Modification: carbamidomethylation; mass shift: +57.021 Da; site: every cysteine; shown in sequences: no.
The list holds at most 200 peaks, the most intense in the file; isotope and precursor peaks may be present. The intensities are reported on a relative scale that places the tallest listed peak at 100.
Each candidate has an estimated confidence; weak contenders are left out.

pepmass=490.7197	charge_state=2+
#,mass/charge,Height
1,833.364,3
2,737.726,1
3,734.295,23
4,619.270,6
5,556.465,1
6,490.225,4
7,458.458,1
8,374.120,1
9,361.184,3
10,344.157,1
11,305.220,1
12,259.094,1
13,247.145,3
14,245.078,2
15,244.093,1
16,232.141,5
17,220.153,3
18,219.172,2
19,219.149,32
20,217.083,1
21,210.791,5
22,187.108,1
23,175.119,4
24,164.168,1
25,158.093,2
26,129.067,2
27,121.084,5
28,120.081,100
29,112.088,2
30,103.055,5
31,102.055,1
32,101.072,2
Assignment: FVDEEEGR
Probability: 0.99
Runners-up: nothing close
Molecular formula: C41H61N11O17
Calculated mass: 979.4247 Da
Mass error: +0.2 ppm
Source protein: Endoribonuclease YbeY (ybeY, Q0KE95)
Position in protein: 89-96
Neutral mass: 979.425 Da
Residues the ladder does not order: none
Fragment ions: 120.08 imm(F) | 219.15 a2 | 734.30 y6 | 619.27 y5 | 232.14 y2 | 121.08 imm(F)+i | 175.12 y1 | 247.15 b2 | 361.18 y3 | 220.15 a2+i | 833.36 y7 | 245.08 internal-DE | 158.09 y1-NH3 | 112.09 imm(R-NH3) | 374.12 internal-DEE | 217.08 internal-DE-CO | 102.06 imm(E) | 344.16 b3-H2O | 259.09 internal-EE

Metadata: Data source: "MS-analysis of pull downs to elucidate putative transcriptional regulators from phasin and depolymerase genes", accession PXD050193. This sample is of Cupriavidus necator H16 origin. Experimental condition: strain: Re2058/pCB113 (derived from H16); material: promoter pull-down eluate from crude protein extract; medium: mineral salts medium with canola oil and urea; treatment: promoter DNA pull-down. The digest was prepared with trypsin. Acquired on Q Exactive HF. Fragment peaks have been charge-reduced to 1+ wherever their charge could be determined.